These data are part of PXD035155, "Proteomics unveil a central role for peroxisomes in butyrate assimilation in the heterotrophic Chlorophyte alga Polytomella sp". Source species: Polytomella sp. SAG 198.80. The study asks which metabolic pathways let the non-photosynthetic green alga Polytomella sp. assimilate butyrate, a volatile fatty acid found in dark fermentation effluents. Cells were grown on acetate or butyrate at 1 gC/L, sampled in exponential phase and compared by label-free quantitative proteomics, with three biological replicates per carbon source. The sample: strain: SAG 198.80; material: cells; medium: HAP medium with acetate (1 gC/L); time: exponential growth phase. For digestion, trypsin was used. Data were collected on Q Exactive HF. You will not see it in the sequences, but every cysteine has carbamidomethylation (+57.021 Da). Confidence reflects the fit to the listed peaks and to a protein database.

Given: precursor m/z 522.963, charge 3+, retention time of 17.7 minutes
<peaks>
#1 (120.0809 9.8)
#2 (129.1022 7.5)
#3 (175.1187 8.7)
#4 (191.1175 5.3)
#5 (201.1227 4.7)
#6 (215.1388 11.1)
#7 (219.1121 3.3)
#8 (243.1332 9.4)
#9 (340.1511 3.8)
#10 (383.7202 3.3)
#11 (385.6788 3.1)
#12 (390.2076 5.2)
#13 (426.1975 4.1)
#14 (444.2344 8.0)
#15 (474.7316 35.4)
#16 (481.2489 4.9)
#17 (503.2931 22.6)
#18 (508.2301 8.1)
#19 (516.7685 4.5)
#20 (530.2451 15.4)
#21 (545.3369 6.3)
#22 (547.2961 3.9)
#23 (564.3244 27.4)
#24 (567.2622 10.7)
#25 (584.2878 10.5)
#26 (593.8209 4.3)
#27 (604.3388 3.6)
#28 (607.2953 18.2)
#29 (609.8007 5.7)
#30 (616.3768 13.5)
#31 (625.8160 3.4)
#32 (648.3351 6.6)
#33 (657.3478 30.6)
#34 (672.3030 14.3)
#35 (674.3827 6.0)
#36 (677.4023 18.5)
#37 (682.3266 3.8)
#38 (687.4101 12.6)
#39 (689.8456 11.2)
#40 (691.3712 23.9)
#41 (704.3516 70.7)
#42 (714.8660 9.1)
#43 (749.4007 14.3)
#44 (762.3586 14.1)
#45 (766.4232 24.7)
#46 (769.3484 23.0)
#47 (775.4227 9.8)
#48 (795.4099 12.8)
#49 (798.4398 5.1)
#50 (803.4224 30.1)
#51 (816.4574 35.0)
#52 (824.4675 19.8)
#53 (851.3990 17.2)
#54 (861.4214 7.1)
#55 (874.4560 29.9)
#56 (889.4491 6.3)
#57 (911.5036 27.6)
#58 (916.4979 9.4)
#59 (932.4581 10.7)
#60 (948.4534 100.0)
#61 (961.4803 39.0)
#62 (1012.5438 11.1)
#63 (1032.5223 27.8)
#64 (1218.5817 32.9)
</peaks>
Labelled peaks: 175.1187: y1 +R; 564.3244: y4 +NFK; 677.4023: y5 +I; 824.4675: y6 +F; 911.5036: y7 +S; 1012.5438: y8 +T; 547.2961: y4-NH3; 120.0809: imm F
Ranking:
1) VKVNNTSFINFKR (90%)
Molecular formula: C71H115N21O19 | Share of listed intensity explained: 13% | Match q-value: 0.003 | Neutral mass: 1565.867 Da